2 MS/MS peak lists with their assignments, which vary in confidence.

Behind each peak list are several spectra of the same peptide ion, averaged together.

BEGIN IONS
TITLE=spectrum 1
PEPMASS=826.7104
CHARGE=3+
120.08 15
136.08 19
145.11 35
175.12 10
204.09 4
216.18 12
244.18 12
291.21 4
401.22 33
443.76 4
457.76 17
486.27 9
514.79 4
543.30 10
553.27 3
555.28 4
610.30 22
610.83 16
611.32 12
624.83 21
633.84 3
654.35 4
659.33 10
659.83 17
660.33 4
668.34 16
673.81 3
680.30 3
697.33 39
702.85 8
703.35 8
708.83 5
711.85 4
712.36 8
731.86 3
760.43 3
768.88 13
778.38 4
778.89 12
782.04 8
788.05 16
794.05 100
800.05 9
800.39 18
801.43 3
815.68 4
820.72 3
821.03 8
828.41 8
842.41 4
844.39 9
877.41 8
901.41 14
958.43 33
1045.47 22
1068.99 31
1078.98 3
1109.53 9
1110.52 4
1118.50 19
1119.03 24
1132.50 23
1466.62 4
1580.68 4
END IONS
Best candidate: [iTRAQ4plex]-VSSTRGS[Phospho]LGGGYSSGGFSGGSFSR - 45%; else [iTRAQ4plex]-VSS[Phospho]TRGSLGGGYSSGGFSGGSFSR - 20%; else [iTRAQ4plex]-VS[Phospho]STRGSLGGGYSSGGFSGGSFSR - 20%; else [iTRAQ4plex]-VSST[Phospho]RGSLGGGYSSGGFSGGSFSR - 5%
Annotation, taking the likeliest candidate:
mz,ion
794.05,precursor-H3PO4+++
697.33,y7
145.11,whole tag
958.43,y10
401.22,b7-H3PO4++
1068.99,y23-H3PO4++
1132.50,y12
1045.47,y11
610.30,y6
624.83,b12-H3PO4++
136.08,Y immonium
457.76,b8-H3PO4++
668.34,b13-H3PO4++
120.08,F immonium
901.41,y9
768.88,b16-H3PO4++
216.18,a1
244.18,b1
543.30,b11-H3PO4++
175.12,y1
486.27,b9-H3PO4++
844.39,y8
821.03,precursor-NH3+++
1466.62,y16
514.79,b10-H3PO4++
711.85,b14-H3PO4++
842.41,b17-H3PO4++
820.72,precursor-H2O+++
673.81,b12++
801.43,b7-H3PO4
680.30,y7-NH3
553.27,y5

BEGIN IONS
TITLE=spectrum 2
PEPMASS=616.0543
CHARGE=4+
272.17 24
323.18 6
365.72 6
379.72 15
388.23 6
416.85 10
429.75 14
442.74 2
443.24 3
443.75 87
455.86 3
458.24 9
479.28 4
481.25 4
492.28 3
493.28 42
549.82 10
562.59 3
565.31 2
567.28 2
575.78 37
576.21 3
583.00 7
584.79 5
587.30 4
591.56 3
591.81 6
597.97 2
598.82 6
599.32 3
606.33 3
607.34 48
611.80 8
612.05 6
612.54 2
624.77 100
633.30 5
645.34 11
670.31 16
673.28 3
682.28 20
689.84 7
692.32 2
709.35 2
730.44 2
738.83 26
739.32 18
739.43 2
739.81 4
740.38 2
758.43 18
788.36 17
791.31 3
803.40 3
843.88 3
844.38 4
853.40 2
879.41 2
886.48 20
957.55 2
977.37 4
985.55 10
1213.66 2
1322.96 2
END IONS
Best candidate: [iTRAQ4plex]-RSEGALQVLDPGSRT[Phospho]PDGEPR - 70%; else [iTRAQ4plex]-RSEGALQVLDPGS[Phospho]RTPDGEPR - 30%
Annotation, taking the likeliest candidate:
mz,ion
624.77,y11++
443.75,b7++
607.34,b10++
493.28,b8++
575.78,y11-H3PO4++
738.83,y13++
272.17,y2
682.28,y12++
886.48,b7
758.43,b6
739.32,y13++ iso1
788.36,y14++
670.31,y6
379.72,b6++
645.34,b5
416.85,y11+++
549.82,b9++
985.55,b8
458.24,y4
611.80,precursor-NH3++++
689.84,y13-H3PO4++
323.18,b5++
598.82,b10-NH3++
612.05,precursor-NH3++++ iso1
591.81,precursor-H3PO4++++ iso1
633.30,y12-H3PO4++
739.81,y13++ iso2
591.56,precursor-H3PO4++++
803.40,y15-H3PO4++
673.28,y12-H2O++
599.32,b10-NH3++ iso1
730.44,a6
1213.66,b10
957.55,a8
597.97,b15+++

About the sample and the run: Sample organism: Mus musculus. The spectra were recorded with HCD fragmentation.